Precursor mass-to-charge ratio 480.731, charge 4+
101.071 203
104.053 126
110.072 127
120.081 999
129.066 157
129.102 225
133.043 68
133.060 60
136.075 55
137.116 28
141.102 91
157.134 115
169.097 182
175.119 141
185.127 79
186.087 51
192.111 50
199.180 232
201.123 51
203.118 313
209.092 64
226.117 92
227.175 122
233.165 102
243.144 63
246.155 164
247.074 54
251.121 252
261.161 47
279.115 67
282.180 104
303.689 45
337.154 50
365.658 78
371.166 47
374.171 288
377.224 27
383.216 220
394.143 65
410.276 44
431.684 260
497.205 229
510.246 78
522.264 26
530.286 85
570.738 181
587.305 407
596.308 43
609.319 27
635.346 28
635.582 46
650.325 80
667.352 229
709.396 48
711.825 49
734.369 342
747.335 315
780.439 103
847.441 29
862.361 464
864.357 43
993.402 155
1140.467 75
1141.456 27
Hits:
* AGQNKPAIFMDC[Carbamidomethyl]GFHAR: 0.99
Modifications: carbamidomethylation on C12
Chemical formula: C83H126N26O23S2
Monoisotopic mass: 1918.8931 Da
Intensity explained: 76%
Cleavages seen: 13 of 16
Organism: Homo sapiens
Order taken from the database: A1-G2, Q3-N4, K5-P6
Peak assignments: 175.119: y1; 246.155: y2; 383.216: y3; 192.111: y3^2; 530.286: y4; 587.305: y5; 747.335: y6; 374.171: y6^2; 862.361: y7; 431.684: y7^2; 993.402: y8; 497.205: y8^2; 1140.467: y9; 570.738: y9^2; 129.066: b2; 371.166: b4; 596.308: b6; 667.352: b7; 780.439: b8; 365.658: y6-NH3^2; 650.325: b7-NH3; 101.071: a2; 141.102: internal PA-CO; 157.134: internal AI-CO; 169.097: internal PA; 185.127: internal AI; 186.087: internal GQ; 233.165: internal IF-CO; 243.144: internal NK; 247.074: internal MD; 251.121: internal FM-CO; 261.161: internal IF; 279.115: internal FM; 282.180: internal PAI; 394.143: internal FMD; 410.276: internal KPAI; 104.053: immonium M; 110.072: immonium H; 120.081: immonium F; 133.043: immonium C(cam)

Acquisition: The sample originates from Homo sapiens. The digest was prepared with trypsin. These are HCD spectra.